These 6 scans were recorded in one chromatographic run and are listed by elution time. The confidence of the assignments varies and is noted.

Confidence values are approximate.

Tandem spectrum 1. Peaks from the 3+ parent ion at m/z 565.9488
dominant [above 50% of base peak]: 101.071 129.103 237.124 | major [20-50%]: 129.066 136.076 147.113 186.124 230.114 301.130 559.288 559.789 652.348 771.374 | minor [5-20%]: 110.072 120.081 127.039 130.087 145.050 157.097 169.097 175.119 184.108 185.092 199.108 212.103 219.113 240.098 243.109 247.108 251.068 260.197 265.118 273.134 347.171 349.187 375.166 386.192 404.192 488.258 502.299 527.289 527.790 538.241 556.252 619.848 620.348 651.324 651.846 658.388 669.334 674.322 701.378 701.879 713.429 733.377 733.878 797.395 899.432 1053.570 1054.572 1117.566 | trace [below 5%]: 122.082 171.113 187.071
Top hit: HYPASLQQPGQ(deam)GQQR
Estimated probability: 90%
Modified residues: deamidation on Q11
Molecular formula: C72H110N24O24
Mass error: +7.1 ppm
Explained intensity: 30%
Ions assigned:
ion	m/z
imm(Q)	101.071
y7	771.374
imm(Y)	136.076
b2	301.130
y1	175.119
y7++	386.192
imm(H)	110.072
b5-H2O	538.241
b5	556.252
y6	674.322
y4	488.258
b7	797.395
a2	273.134
b6	669.334
b6-H2O	651.324
y8	899.432

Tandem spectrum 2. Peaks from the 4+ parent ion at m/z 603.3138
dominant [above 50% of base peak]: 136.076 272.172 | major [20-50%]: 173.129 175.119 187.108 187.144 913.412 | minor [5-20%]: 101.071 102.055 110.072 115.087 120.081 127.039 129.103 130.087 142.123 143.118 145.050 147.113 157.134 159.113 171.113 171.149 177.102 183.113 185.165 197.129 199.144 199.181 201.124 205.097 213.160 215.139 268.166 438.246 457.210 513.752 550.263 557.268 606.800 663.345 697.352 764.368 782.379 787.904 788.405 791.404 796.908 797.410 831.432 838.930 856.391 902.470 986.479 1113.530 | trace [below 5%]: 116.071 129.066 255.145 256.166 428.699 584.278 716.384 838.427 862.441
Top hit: VLK(cm)EQNSEIVVSIGGGSAHDNAK
Estimated probability: 35%
Ions assigned:
ion	m/z
y10	913.412
y1-H2O	129.103
y2-NH3	201.124
y10++	457.210
imm(H)	110.072
a2	185.165
y12++	557.268
b2	213.160
y1	147.113
y11++	513.752
imm(E)	102.055
b8	986.479
y1-NH3	130.087
y13++	606.800
y9	856.391
imm(Q)	101.071
y12	1113.530
y5	584.278
y9++	428.699

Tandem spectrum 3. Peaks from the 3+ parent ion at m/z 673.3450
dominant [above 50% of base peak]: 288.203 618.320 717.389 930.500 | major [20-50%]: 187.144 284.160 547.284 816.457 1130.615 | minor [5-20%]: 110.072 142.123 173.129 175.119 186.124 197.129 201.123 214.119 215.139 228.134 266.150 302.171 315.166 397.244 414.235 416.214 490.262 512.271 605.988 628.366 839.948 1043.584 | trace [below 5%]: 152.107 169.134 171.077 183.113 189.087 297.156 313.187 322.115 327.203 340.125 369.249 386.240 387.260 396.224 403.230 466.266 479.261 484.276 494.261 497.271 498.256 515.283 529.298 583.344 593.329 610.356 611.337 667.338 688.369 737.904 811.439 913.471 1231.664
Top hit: SDHGFVK(cm)ALRPFDEVSR
Estimated probability: 35%
Ions assigned:
ion	m/z
y14++	839.948
y1	175.119
y15+++	605.988
imm(H)	110.072
y4	490.262
y12++	737.904
y13++	811.439
b3	340.125
precursor-H2O+++	667.338
y11++	688.369
b3-H2O	322.115
b9-H2O++	498.256

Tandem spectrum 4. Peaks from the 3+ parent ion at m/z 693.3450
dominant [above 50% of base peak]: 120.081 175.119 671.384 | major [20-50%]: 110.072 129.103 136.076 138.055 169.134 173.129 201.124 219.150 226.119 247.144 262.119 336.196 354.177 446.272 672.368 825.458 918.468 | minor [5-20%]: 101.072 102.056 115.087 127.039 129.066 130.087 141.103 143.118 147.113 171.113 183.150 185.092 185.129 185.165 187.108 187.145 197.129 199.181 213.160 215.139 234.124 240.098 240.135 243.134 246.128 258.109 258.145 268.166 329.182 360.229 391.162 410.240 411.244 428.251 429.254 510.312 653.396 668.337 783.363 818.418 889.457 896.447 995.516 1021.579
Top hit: VFLQQ(deam)Q(deam)C(cam)SPVAM(ox)PQSLAR
Estimated probability: 30%
Next best: VFLQ(deam)QQ(deam)C(cam)SPVAM(ox)PQSLAR (confidence 25%); VFLQ(deam)Q(deam)QC(cam)SPVAM(ox)PQSLAR (confidence 25%)
Ions assigned for the first candidate:
ion	m/z
y6	671.384
imm(F)	120.081
y1	175.119
b2	247.144
a2	219.150
y4	446.272
y6++	336.196
y8-CH4SO	825.458
imm(Q)	101.072
y8	889.457
y10-CH4SO	1021.579
y7	818.418
internal QSL	329.182
b3	360.229
internal PVA	268.166

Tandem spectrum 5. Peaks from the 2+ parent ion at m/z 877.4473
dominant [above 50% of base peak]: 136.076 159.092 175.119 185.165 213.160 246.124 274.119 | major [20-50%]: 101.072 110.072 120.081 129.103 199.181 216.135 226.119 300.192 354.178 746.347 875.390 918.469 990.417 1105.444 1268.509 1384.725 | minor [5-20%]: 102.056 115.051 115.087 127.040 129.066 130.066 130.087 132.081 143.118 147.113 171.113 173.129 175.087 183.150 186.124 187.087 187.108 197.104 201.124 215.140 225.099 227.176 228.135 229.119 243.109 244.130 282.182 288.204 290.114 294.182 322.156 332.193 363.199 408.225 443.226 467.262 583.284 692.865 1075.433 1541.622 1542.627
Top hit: LSNQLVEGQN(deam)YVNFK
Estimated probability: 25%
Next best: LSNQLVEGQ(deam)NYVNFK (confidence 20%)
Ions assigned for the first candidate:
ion	m/z
imm(Y)	136.076
imm(F)	120.081
y1-H2O	129.103
imm(Q)	101.072
y1	147.113
b2	201.124
y3	408.225
b4	443.226
a2	173.129
y1-NH3	130.087
y2	294.182
imm(E)	102.056

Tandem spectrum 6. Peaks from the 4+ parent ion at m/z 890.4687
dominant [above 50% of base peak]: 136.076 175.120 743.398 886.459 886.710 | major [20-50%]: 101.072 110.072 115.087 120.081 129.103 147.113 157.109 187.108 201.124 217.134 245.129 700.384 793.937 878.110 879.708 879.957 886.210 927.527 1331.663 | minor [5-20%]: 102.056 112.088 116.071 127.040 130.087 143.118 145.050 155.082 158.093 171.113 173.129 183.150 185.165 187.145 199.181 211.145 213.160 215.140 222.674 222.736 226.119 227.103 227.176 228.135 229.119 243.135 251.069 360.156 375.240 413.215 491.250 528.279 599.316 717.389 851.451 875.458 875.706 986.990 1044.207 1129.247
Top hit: RELEAYQQVVDQQ(deam)LRDVSPGYRPITVSPGTR
Estimated probability: 45%
Next best: RELEAYQQVVDQ(deam)QLRDVSPGYRPITVSPGTR (confidence 40%)
Ions assigned for the first candidate:
ion	m/z
y1	175.120
y20+++	743.398
precursor-NH3++++ iso1	886.459
precursor-NH3++++ iso2	886.710
imm(Y)	136.076
precursor-NH3++++	886.210
y9	927.527
y15++	793.937
b22+++	878.110
imm(Q)	101.072
b11	1331.663
y1-H2O	157.109
b16++	986.990
y4-NH3	413.215
b4	528.279
y7	717.389
y1-NH3	158.093
b5	599.316
y16++	851.451
imm(R-NH3)	112.088
imm(E)	102.056

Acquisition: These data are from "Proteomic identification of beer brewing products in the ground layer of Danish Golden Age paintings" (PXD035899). Palaeoproteomic analysis of the ground layer of canvas paintings from the Danish Golden Age, to identify the protein-based materials used. Samples from ten paintings were digested and measured by LC-MS/MS alongside laboratory blanks, and the data were also processed with a metabolomics workflow. Conditions of this sample: material: painting ground layer (canvas). Proteins were digested with trypsin. The peptide ions were fragmented by HCD; the mass spectrometer was Q Exactive HF.